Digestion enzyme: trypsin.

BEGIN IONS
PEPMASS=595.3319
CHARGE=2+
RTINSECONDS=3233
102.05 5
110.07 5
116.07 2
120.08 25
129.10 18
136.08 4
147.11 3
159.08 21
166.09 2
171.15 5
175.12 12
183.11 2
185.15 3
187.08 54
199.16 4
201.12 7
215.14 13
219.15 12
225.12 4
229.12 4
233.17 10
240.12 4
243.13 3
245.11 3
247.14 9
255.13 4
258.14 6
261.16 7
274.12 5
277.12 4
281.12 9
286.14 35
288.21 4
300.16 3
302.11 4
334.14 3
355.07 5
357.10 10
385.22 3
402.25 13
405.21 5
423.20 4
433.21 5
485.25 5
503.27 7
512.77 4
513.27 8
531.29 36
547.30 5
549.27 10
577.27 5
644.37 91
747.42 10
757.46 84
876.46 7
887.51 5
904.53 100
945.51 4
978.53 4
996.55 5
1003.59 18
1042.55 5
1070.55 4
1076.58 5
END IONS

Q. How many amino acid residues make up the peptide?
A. The peptide is 10 residues long.

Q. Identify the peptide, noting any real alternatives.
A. GEVFLLENLR
Conf.: very strong
Other possibilities: none

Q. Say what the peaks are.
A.
m/z 175.12: y1
m/z 288.21: y2
m/z 402.25: y3
m/z 531.29: y4
m/z 644.37: y5
m/z 757.46: y6
m/z 904.53: y7
m/z 1003.59: y8
m/z 286.14: b3
m/z 433.21: b4
m/z 385.22: y3-NH3
m/z 159.08: a2
m/z 258.14: a3
m/z 201.12: internal-EV-CO
m/z 215.14: internal-LE-CO
m/z 219.15: internal-VF-CO
m/z 225.12: internal-LE-H2O
m/z 229.12: internal-EV
m/z 233.17: internal-FL-CO
m/z 243.13: internal-LE
m/z 247.14: internal-VF
m/z 261.16: internal-FL
m/z 102.05: imm E
m/z 120.08: imm F

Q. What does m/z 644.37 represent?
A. You are looking at y5 at m/z 644.37, which corresponds to the last 5 residues (LENLR), charge 1+.

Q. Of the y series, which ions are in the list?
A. y1, y2, y3, y4, y5, y6, y7 and y8.

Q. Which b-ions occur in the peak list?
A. b3 and b4.